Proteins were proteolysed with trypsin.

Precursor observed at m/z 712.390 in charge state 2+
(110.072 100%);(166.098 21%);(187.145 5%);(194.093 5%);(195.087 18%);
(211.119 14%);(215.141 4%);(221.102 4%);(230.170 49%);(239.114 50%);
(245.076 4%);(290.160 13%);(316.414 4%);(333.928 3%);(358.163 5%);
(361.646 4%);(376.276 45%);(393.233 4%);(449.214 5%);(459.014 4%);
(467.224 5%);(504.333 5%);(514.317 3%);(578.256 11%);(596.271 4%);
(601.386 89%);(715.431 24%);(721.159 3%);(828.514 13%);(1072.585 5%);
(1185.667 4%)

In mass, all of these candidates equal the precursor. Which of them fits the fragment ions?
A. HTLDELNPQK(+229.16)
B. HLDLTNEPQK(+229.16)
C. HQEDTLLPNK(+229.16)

(A)
Matched b and y ions stand at 10 for A, 3 for B and 1 for C.

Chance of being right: 99%
Fragment ions:
376.276  y1
504.333  y2
601.386  y3
715.431  y4
828.514  y5
1072.585  y7
1185.667  y8
239.114  b2
467.224  b4
596.271  b5
221.102  b2-H2O
449.214  b4-H2O
578.256  b5-H2O
211.119  a2
187.145  internal TL-CO
215.141  internal TL
245.076  internal DE
358.163  internal LDE
110.072  imm H
230.170  whole tag